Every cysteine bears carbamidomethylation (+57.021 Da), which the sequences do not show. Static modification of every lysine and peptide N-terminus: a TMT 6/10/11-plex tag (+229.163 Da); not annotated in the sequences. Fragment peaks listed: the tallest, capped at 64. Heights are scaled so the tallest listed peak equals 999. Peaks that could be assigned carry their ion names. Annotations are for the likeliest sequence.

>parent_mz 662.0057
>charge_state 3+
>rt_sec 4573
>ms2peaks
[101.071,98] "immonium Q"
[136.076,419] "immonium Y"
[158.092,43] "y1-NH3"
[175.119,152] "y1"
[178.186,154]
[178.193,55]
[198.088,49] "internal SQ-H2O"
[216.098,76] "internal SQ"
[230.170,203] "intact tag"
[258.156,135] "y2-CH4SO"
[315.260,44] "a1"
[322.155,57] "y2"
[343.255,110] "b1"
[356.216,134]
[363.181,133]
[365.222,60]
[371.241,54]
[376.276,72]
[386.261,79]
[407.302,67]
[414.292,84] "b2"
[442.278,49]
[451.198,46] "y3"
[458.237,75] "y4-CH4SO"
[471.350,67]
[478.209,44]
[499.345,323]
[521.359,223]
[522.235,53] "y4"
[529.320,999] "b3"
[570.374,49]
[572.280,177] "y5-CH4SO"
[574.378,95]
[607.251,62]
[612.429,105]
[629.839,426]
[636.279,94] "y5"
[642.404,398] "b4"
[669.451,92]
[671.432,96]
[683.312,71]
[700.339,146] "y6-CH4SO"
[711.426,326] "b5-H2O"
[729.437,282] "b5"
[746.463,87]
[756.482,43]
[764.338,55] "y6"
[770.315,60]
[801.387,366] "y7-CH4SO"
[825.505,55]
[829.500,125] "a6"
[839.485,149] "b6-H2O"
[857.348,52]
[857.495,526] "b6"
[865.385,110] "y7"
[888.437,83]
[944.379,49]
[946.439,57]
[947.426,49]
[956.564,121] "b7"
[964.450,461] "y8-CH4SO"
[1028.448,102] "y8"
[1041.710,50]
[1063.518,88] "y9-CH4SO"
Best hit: IADISQVYTQNAEM[+15.9949]R, 0.99
Mods: oxidation on M14
Molecular formula: C81[13C]4H139N22[15N]O29S
Monoisotopic mass: 1982.9934 Da
Backbone bonds with an ion: 14 of 14
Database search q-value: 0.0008

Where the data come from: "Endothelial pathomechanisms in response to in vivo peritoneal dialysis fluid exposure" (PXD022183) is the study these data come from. Organism: Homo sapiens. The enzyme used for digestion was trypsin. The spectra come from Q Exactive, and fragmentation was by HCD.